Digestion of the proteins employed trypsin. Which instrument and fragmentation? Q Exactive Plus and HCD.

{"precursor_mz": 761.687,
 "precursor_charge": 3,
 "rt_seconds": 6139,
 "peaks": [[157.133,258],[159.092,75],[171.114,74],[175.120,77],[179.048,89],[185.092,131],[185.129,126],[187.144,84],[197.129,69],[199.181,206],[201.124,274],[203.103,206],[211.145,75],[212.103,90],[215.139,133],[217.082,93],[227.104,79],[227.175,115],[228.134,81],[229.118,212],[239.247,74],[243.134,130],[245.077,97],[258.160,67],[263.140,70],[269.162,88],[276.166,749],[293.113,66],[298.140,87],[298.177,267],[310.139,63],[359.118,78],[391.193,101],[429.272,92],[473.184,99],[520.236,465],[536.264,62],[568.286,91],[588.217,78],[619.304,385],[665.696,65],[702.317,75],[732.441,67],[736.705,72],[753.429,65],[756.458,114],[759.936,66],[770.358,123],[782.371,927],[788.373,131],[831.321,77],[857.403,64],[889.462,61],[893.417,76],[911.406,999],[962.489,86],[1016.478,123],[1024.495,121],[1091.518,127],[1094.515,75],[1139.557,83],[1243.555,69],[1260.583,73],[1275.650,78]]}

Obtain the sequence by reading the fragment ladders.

The precursor ion at m/z 761.687 carries charge 3+, so its neutral mass is 2282.039 Da.

Series: y; read from: C-terminus; start: water plus a proton (19.018):
y1 175.120: +156.102 = R
y2 276.166: +101.046 = T
y3 391.193: +115.027 = D
y4 520.236: +129.043 = E
y5 619.304: +99.068 = V
y6 782.371: +163.067 = Y
y7 911.406: +129.035 = E
y8 1024.495: +113.089 = L/I
Taking the last y ion from MH+ leaves 1258.55 = an open gap

b ions, from the N-terminus, starting at a proton (1.007):
b2 203.103: +202.096 = a gap that fits A + M, or T + T (order open)
b4 429.272: +226.169 = possibly L/I + L/I
b 788.373: +359.101 = an open gap
b 1016.478: +228.105 = a gap that fits D + L/I, or E + V, or M + P, or N + N (order open)

From b 1016.478, y 1024.495 and the neutral mass: 243.08 = a gap that fits D + Q, or E + N (order open)

Reading, N- to C-terminus: [gap 202.096][gap 226.169][gap 359.101][gap 228.105][gap 243.08]LEYVEDTR (unresolved stretches are given as masses). Leu and Ile weigh the same, so both are written L.

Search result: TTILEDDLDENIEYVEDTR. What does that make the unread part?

TT accounts for the 202.096 gap (calc. 202.095).
IL accounts for the 226.169 gap (calc. 226.168).
EDD accounts for the 359.101 gap (calc. 359.096).
LD accounts for the 228.105 gap (calc. 228.111).
EN accounts for the 243.08 gap (calc. 243.086).
Calculated mass 2282.044 Da; observed 2282.039 Da.

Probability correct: 0.99
Ions assigned: [(911.406, "y7"), (782.371, "y6"), (276.166, "y2"), (520.236, "y4"), (619.304, "y5"), (201.124, "int. DL-CO"), (298.177, "b3-H2O"), (229.118, "int. DL"), (199.181, "int. IL-CO"), (203.103, "b2"), (215.139, "int. TI"), (788.373, "b7"), (185.092, "b2-H2O"), (243.134, "int. LE"), (1091.518, "y18^2+"), (1016.478, "b9"), (770.358, "b7-H2O"), (1024.495, "y8"), (227.175, "int. IL"), (391.193, "y3"), (245.077, "int. ED"), (217.082, "int. DT"), (429.272, "b4"), (187.144, "int. TI-CO"), (228.134, "int. NI"), (359.118, "int. DEN"), (175.120, "y1"), (263.140, "int. YV"), (197.129, "int. TI-H2O"), (258.160, "y2-H2O"), (293.113, "int. EY")]